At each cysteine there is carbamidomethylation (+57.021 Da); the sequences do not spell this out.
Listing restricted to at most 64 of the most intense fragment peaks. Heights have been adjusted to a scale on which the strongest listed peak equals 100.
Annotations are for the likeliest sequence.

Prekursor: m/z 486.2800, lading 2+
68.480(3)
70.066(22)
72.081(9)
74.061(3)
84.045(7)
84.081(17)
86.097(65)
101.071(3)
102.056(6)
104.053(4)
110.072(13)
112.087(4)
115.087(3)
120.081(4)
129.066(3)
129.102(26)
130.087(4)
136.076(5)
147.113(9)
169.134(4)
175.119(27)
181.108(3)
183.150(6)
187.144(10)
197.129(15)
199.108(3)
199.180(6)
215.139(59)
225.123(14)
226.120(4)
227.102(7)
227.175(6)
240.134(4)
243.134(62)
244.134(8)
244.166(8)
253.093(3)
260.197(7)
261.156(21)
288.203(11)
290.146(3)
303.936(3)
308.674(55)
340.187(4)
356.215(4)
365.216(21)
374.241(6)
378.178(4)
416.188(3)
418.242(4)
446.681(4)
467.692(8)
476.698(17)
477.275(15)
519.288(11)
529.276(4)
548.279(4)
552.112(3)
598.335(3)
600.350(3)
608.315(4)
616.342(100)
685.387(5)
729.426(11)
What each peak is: imm(P) 70.066, imm(T) 74.061, imm(E-H2O) 84.045, imm(K-NH3) 84.081, imm(L/I) 86.097, a1 102.056, imm(R-NH3) 112.087, y1 175.119, int(PT) 199.108, int(LL-CO) 199.180, a2 215.139, b2-H2O 225.123, int(LL) 227.175, b2 243.134, y2 290.146, y5++ 308.674, b3 356.215, y6++ 365.216, y3 418.242, p-H2O++ 477.275, y4 519.288, y5-H2O 598.335, y5 616.342, y6 729.426
Match: ELLPTKDR (confidence 99%)
Modified residues: none | Molecular formula: C42H74N12O14 | Calculated mass: 970.5447 Da | Error: +0.7 ppm | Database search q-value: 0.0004

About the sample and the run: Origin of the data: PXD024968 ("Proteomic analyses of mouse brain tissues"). Biological source: Mus musculus. The digestion used trypsin. Fragmentation by HCD; spectra measured on Q Exactive HF.